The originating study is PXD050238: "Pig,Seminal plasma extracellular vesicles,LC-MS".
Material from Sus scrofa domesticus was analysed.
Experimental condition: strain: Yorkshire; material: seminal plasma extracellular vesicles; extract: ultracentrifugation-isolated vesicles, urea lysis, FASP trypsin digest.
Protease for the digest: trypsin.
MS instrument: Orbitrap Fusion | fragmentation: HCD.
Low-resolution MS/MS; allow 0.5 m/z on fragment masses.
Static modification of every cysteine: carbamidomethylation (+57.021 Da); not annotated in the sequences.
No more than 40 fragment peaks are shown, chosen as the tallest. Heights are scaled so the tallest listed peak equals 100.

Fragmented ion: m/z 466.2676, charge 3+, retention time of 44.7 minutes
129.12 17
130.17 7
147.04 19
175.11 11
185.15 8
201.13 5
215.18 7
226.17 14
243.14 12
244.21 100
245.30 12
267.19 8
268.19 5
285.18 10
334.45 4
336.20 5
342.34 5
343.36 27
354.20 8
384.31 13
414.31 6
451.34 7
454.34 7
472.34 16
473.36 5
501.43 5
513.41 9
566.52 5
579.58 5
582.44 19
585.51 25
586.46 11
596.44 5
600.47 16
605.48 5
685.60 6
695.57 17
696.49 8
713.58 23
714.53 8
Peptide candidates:
#1 VFHESLVLEVPK (very high)
PTMs: none | Error: +3.4 ppm | Intensity explained: 69% | Cleavages seen: 9 of 11
Identified fragments: y1-18 (129.12) | y1 (147.04) | y2-18 (226.17) | y2 (244.21) | y3 (343.36) | b3 (384.31) | y4 (472.34) | y4 isotope (473.36) | b4 (513.41) | b5-18 (582.44) | y5 (585.51) | y5 isotope (586.46) | b5 (600.47) | b6-18 (695.57) | b6-18 isotope (696.49) | b6 (713.58) | b6 isotope (714.53)